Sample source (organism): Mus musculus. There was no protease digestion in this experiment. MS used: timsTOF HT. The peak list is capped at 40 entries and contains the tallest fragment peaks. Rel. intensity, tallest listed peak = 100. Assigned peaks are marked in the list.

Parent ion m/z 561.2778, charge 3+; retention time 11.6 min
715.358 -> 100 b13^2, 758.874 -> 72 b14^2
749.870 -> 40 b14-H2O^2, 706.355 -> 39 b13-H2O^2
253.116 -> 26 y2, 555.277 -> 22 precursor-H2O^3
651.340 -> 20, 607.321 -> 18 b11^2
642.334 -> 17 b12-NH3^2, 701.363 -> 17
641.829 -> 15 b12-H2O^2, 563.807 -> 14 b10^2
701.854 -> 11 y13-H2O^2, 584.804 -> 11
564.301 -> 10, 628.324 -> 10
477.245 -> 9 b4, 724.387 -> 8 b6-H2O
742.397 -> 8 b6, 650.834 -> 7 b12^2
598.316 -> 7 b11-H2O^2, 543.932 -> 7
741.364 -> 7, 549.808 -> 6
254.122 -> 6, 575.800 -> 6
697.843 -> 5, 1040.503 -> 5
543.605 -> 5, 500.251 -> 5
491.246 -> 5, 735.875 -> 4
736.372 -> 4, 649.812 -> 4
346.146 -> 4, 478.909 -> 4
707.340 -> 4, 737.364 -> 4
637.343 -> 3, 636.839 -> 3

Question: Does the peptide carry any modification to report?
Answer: Nope.

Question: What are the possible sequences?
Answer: NFKSKHPSSISSESF (0.99)